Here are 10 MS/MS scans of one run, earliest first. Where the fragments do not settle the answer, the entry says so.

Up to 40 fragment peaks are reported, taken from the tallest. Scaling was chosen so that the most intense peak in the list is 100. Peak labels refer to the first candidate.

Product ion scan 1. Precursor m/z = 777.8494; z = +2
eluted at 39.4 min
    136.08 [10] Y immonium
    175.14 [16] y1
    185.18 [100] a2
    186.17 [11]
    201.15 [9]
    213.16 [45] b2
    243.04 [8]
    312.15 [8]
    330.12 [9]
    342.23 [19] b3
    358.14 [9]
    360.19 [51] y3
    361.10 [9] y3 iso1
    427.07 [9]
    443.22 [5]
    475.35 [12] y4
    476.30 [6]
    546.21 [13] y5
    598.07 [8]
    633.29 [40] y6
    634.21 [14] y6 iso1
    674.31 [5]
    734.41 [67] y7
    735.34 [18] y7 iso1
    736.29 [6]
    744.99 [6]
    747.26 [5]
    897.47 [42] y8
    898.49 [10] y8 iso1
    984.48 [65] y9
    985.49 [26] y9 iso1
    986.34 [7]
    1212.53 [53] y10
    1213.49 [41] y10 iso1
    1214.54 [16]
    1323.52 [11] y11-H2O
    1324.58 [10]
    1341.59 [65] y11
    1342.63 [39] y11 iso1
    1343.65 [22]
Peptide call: VIEC[Nethylmaleimide]SYTSADGQR isolated at M+1 (prob. 99%)
Bonds covered: 10 of 12; Observed mass: 1553.684 Da (M+1 peak)

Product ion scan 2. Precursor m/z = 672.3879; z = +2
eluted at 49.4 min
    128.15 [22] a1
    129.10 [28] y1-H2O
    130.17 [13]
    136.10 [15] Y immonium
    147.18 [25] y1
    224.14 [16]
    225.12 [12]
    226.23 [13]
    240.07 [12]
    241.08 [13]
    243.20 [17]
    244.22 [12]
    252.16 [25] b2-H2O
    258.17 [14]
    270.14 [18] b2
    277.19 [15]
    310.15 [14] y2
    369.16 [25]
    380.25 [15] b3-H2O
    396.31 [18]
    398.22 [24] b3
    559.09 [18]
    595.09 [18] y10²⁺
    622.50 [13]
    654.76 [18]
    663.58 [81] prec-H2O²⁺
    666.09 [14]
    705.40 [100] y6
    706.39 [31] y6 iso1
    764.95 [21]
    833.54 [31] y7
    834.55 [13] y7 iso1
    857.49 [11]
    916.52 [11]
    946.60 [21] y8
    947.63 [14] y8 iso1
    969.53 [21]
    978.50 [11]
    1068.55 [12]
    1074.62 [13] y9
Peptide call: [Acetyl]-LNQLKPGLQYK (prob. 85%)
Bonds covered: 7 of 10; Observed mass: 1342.761 Da

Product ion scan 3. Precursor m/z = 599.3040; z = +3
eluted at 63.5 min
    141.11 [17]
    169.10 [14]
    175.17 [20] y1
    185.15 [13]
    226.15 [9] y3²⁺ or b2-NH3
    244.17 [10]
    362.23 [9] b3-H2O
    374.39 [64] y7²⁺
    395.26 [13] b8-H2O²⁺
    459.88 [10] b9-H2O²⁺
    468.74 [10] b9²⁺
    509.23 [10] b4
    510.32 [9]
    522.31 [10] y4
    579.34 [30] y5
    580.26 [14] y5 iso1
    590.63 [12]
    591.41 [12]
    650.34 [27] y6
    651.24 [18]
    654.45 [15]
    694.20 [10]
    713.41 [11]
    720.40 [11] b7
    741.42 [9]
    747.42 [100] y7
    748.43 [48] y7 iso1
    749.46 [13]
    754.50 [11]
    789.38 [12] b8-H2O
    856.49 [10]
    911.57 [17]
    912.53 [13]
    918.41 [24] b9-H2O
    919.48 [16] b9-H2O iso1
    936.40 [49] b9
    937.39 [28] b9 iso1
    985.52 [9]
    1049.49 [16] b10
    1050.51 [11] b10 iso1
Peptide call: [Acetyl]-LSHEGPGSELPAGALYR (prob. 65%)
Observed mass: 1794.890 Da

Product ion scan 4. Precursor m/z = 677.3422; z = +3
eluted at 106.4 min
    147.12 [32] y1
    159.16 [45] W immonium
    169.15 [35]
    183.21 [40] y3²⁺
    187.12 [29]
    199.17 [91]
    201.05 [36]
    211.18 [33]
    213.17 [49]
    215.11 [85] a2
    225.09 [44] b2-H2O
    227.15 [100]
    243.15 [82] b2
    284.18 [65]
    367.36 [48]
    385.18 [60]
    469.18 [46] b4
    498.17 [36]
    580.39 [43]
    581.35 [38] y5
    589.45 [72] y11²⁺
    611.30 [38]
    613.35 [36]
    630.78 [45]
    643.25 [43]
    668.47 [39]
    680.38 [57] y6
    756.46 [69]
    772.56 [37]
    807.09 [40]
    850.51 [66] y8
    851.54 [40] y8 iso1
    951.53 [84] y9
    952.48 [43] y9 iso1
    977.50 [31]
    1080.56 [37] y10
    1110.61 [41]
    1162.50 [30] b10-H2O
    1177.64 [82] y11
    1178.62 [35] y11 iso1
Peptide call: [Acetyl]-LSPEPWTPETGLVTDAFK (prob. 80%)
Observed mass: 2029.005 Da

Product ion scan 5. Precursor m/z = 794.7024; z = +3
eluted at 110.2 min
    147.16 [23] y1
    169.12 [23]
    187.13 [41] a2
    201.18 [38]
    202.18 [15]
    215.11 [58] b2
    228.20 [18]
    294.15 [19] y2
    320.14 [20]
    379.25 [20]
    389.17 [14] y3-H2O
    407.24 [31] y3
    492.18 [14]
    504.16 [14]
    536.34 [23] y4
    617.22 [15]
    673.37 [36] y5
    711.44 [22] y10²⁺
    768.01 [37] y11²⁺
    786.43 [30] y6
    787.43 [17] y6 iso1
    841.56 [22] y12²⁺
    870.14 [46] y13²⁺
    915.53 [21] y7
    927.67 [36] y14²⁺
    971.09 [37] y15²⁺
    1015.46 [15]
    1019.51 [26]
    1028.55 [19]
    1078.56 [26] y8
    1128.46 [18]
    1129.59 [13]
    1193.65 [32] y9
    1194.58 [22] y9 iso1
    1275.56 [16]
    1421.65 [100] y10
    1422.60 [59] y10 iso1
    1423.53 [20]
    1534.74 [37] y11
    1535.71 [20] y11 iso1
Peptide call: VDLNSN[Deamidated]GFIC[Nethylmaleimide]DYELHELFK (prob. 95%)
Bonds covered: 16 of 18; Observed mass: 2381.085 Da

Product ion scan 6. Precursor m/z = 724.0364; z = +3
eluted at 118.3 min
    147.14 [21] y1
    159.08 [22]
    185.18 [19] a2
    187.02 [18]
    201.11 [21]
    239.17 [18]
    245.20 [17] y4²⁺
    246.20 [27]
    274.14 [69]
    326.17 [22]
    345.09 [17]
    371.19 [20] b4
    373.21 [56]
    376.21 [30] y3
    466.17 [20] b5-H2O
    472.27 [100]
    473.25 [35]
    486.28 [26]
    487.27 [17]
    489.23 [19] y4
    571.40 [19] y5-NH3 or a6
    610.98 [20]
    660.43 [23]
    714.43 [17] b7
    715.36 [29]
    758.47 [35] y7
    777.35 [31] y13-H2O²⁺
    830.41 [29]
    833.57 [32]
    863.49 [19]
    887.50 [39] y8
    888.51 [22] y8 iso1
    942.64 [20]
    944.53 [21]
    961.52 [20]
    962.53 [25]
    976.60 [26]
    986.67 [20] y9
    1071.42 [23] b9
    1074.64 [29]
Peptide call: [Acetyl]-LGGTIDDC[Nethylmaleimide]ELVEGLVLTQK (prob. 80%)
Observed mass: 2169.087 Da

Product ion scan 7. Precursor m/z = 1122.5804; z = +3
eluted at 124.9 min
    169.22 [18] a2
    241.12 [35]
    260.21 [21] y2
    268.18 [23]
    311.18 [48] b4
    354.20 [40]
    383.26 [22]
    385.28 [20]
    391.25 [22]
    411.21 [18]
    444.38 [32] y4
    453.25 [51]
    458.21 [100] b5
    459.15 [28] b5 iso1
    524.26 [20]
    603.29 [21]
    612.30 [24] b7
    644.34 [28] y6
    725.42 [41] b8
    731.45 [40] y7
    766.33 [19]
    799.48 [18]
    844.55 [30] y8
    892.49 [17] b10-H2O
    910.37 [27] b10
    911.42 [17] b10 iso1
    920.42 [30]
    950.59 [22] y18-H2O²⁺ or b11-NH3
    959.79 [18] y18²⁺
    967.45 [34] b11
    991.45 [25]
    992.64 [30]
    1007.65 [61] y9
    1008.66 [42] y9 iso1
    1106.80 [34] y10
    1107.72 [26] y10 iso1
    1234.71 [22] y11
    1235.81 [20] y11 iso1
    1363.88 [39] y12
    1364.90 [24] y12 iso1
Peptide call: [Delta:H(2)C(2)]-LGGGM[Oxidation]PGLGQGPPTDAPAVDTAEQVYISSLALLK (prob. 90%)
Bonds covered: 16 of 33; Observed mass: 3364.719 Da

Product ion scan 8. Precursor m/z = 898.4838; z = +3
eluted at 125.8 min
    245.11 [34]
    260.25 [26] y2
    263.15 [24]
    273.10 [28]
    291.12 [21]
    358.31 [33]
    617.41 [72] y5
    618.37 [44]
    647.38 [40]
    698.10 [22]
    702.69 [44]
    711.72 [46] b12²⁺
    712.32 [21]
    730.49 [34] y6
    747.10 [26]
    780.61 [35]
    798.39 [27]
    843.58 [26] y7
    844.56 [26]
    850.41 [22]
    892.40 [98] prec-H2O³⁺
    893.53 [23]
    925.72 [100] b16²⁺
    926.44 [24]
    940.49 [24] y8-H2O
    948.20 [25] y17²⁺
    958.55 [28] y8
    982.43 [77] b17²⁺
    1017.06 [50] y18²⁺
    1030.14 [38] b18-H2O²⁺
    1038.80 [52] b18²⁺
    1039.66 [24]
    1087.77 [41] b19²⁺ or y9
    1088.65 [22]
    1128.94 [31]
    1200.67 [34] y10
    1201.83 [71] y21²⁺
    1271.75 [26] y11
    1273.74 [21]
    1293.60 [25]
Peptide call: [Carbamyl]-TFEQLHSTIGHQALEDILPFLLK (prob. 70%)
Observed mass: 2692.430 Da

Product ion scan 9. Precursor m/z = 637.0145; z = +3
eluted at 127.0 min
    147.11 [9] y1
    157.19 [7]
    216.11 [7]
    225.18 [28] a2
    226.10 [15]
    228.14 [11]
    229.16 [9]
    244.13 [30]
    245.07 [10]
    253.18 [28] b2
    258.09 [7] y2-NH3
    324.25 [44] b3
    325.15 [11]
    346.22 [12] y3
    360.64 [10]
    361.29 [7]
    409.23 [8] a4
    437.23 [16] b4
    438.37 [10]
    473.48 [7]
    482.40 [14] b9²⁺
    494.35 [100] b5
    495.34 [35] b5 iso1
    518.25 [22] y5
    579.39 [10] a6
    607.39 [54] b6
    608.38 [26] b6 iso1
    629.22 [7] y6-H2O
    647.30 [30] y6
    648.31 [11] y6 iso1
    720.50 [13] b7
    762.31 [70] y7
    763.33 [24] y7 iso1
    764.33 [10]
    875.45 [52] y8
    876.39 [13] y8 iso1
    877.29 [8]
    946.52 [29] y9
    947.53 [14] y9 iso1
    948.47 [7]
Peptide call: [Delta:H(2)C(2)]-ILAIGLINEALDEGDAQK (prob. 90%)
Bonds covered: 13 of 17; Observed mass: 1908.022 Da

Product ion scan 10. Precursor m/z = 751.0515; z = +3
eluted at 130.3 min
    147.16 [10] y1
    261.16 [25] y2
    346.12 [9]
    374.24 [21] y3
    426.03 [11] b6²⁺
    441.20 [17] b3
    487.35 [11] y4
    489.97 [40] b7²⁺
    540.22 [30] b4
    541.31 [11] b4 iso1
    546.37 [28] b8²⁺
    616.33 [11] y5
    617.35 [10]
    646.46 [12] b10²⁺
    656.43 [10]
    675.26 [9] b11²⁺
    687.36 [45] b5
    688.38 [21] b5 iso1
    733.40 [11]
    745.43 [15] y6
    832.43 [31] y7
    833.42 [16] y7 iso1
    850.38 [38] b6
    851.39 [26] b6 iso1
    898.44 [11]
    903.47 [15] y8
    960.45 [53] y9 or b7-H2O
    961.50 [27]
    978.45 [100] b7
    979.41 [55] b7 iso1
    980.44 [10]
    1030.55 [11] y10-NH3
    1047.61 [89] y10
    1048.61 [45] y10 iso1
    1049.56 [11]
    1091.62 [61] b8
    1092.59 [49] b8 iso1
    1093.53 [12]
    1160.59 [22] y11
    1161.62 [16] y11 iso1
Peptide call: [Acetyl]-NFHVFYQLLSGASEELLNK (prob. 45%)
Observed mass: 2250.133 Da

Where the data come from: Species in the dataset: Homo sapiens and Mus musculus. Sample conditions: extract: in-gel tryptic digest. Protease for the digest: trypsin. The instrument was Orbitrap Fusion Lumos, and the fragmentation method was HCD. The fragment scans are low resolution (about ±0.5 m/z).